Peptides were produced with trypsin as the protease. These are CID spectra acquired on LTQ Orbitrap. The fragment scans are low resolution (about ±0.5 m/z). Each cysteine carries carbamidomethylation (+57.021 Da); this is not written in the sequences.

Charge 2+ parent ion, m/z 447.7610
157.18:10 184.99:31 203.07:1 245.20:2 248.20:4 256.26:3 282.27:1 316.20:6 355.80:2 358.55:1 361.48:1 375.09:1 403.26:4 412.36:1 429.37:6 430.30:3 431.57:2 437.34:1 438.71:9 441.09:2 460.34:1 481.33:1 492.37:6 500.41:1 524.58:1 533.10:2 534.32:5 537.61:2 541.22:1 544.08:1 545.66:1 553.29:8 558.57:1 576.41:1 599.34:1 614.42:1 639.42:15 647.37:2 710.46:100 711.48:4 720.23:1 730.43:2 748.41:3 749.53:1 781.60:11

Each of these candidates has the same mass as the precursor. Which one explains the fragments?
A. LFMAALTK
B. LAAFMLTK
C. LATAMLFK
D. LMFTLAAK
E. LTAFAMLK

Which one? B, LAAFMLTK. The matched b and y ions number 6 for A, 13 for B, 5 for C, 3 for D and 2 for E.

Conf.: near certain
Fragment ions: 157.18 = a2 | 184.99 = b2 | 248.20 = y2 | 256.26 = b3 | 403.26 = b4 | 438.71 = prec-H2O(2+) | 492.37 = y4 | 534.32 = b5 | 639.42 = y5 | 647.37 = b6 | 710.46 = y6 | 711.48 = y6+i | 730.43 = b7-H2O | 748.41 = b7 | 749.53 = b7+i | 781.60 = y7